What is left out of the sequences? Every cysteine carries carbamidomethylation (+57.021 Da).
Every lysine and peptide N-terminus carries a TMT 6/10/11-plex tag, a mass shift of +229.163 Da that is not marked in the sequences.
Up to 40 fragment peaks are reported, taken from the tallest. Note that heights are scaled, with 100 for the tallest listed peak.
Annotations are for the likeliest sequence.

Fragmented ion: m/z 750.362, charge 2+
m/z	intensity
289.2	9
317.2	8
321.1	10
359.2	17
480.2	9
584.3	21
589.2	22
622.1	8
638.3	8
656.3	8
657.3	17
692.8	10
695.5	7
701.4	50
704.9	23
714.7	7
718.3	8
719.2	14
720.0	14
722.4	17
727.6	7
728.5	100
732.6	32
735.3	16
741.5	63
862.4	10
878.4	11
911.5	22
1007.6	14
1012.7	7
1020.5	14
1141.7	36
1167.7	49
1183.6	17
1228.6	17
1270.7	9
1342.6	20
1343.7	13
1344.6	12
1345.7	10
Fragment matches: 359.2 = y3; 589.2 = y5; 718.3 = y6; 862.4 = y8; 1020.5 = y10; 1183.6 = y11; 317.2 = b1; 480.2 = b2; 638.3 = b4; 695.5 = b5; 911.5 = b7; 1012.7 = b8; 1141.7 = b9; 1228.6 = b10; 289.2 = a1; 741.5 = precursor-H2O(2+)
Peptide matches:
- SYGTGSETESPR	99%
Modified residues: only the fixed ones
Molecular formula: C59[13C]4H99N16[15N]O25
Monoisotopic mass: 1498.7103 Da
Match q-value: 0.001
Protein: Fibrinogen alpha chain (FGA, P02671)
Organism: Homo sapiens
Precursor neutral mass: 1498.709 Da
Residues whose order the peaks leave open: G3-T4, P11-R12

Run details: Source species: Homo sapiens. Exploratory study of the host proteome in bronchoalveolar lavage fluid supernatant from tuberculosis patients, comparing active pretreatment TB cases with clinically cured patients at the end of standard 6-month therapy (one of whom later relapsed). All ten patient samples were multiplexed in a single TMT 10-plex set and fractionated into 10 fractions before LC-MS. Conditions of this sample: material: bronchoalveolar lavage fluid supernatant; mixed groups: active TB pretreatment and end of treatment in one TMT set; extract: albumin and IgG depleted, C18 StageTip fractionated peptides; fraction: fraction 1. Protein digestion was performed with trypsin. Measured on Orbitrap Fusion Lumos (CID). Low-resolution MS/MS; allow 0.5 m/z on fragment masses.